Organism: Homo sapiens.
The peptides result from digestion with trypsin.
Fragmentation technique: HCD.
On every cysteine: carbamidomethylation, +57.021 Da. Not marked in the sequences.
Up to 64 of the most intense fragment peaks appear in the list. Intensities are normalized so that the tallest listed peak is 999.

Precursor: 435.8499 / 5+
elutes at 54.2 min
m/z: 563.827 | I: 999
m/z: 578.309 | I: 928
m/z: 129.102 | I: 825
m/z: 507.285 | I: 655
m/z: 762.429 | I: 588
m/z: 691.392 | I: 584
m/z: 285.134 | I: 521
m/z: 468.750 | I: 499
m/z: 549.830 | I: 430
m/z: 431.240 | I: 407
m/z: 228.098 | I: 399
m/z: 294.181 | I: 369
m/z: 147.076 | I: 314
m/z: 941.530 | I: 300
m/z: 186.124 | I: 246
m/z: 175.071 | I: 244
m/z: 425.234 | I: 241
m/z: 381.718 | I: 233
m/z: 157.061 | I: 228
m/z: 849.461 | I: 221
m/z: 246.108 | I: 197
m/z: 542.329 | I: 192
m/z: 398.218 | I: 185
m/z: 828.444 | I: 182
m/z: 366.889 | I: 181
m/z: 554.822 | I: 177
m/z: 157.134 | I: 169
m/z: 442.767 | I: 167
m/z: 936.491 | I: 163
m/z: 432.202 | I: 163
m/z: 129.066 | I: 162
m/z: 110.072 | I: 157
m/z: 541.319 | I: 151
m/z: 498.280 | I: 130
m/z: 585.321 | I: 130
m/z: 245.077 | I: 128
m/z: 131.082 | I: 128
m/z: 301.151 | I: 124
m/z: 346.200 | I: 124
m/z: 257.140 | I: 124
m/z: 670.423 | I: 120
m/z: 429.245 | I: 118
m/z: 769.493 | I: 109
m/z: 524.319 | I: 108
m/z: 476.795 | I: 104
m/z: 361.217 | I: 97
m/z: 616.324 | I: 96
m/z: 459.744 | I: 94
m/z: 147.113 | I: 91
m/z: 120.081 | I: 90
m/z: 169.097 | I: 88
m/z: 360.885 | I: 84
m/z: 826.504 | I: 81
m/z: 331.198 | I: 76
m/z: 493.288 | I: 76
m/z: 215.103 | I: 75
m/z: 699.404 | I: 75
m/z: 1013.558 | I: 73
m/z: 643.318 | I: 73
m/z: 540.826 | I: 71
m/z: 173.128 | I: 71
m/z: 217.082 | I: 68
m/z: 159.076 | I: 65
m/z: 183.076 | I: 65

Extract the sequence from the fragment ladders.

For the precursor at m/z 435.8499 in charge state 5+, the neutral mass is 2174.213 Da.

y ions read from the C-terminal end; the starting point is water plus a proton (19.018):
y1 147.113: +128.095 = K
y2 294.181: +147.068 = F
y3 431.240: +137.059 = H
y4 578.309: +147.069 = F
y5 691.392: +113.083 = L/I
y6 762.429: +71.037 = A
y7 849.461: +87.032 = S
y8 936.491: +87.030 = S
From the last y ion to the whole peptide (MH+): 1238.73 = an open gap

b ladder from the N-terminus, baseline proton = 1.007:
b2 186.124: +185.117 = maybe G + K; order not shown
b3 301.151: +115.027 = D
b4 429.245: +128.094 = K
b5 542.329: +113.084 = L/I
b6 670.423: +128.094 = K
b7 769.493: +99.070 = V
b9 1013.558: +244.065 = maybe D + E; order not shown

Joining the ladders at b 1013.558 and y 936.491: 226.18 = maybe L/I + L/I

Result: (185.117 Da)DKLKV(244.065 Da)(226.18 Da)SSALFHFK, incomplete where a mass is shown. Leu and Ile weigh the same, so both are written L.

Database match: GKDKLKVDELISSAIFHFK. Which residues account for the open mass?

185.117: GK, 185.116 by calculation
244.065: DE, 244.070 by calculation
226.18: LI, 226.168 by calculation
Its calculated mass is 2174.210 Da, and the precursor gives 2174.213.

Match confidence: near certain, 99%
Identified fragments:
| m/z | ion |
|---|---|
| 110.072 | H immonium |
| 120.081 | F immonium |
| 129.102 | y1-H2O |
| 131.082 | internal-SA-CO |
| 147.076 | internal-SS-CO |
| 147.113 | y1 |
| 157.061 | internal-SS-H2O |
| 159.076 | internal-SA |
| 169.097 | b2-NH3 |
| 175.071 | internal-SS |
| 186.124 | b2 |
| 215.103 | internal-VD |
| 217.082 | internal-DE-CO |
| 228.098 | internal-SSA-H2O |
| 245.077 | internal-DE |
| 246.108 | internal-SSA |
| 257.140 | internal-FH-CO |
| 285.134 | internal-FH |
| 294.181 | y2 |
| 301.151 | b3 |
| 346.200 | y5++ |
| 381.718 | y6++ |
| 398.218 | internal-IFH |
| 425.234 | y7++ |
| 429.245 | b4 |
| 431.240 | y3 |
| 432.202 | internal-FHF |
| 442.767 | b8++ |
| 459.744 | y8-H2O++ |
| 468.750 | y8++ |
| 498.280 | b9-H2O++ |
| 507.285 | b9++ |
| 524.319 | b5-H2O |
| 542.329 | b5 |
| 554.822 | b10-H2O++ |
| 563.827 | b10++ |
| 578.309 | y4 |
| 670.423 | b6 |
| 691.392 | y5 |
| 762.429 | y6 |
| 769.493 | b7 |
| 849.461 | y7 |
| 936.491 | y8 |
| 941.530 | b17++ |
| 1013.558 | b9 |